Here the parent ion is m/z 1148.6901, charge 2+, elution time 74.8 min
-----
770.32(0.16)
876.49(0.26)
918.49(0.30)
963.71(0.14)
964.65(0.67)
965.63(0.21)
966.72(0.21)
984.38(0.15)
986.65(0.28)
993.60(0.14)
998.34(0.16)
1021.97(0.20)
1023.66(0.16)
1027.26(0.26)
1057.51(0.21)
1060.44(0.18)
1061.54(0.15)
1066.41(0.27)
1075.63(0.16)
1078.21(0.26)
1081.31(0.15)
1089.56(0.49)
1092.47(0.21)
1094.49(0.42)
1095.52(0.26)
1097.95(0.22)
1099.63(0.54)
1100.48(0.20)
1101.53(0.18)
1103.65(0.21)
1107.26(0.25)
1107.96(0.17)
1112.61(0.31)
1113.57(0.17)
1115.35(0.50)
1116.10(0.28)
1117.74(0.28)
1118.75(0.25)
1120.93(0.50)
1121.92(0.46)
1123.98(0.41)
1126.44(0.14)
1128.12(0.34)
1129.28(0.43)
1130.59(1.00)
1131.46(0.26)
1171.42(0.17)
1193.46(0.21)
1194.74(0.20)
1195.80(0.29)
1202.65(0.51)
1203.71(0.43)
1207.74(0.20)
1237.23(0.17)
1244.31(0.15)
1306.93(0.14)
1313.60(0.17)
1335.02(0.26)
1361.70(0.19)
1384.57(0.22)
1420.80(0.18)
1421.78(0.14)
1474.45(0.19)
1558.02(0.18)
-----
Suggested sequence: LLAGVTIAHGGVIPNINSVLLPK (probable)
PTMs: none
Formula: C106H182N28O28
Theoretical neutral mass: 2295.3678 Da
Error: -1.0 ppm
Cleavages seen: 6 of 22
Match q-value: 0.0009
Precursor neutral mass: 2295.366 Da
Order not shown by the fragments: L1-A8, P14-I16, N17-K23
Peaks accounted for:
m/z 770.32: y7
m/z 876.49: b9
m/z 1089.56: b12
m/z 1094.49: y10
m/z 1095.52: y10 iso1
m/z 1202.65: b13
m/z 1203.71: b13 iso1
m/z 1207.74: y11
m/z 1306.93: y12
m/z 1420.80: y14
m/z 1421.78: y14 iso1
m/z 1558.02: y15

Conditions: Peptides were generated by digestion with trypsin. Fragmentation was carried out by CID. Fragment masses are of low resolution, good to about 0.5 m/z.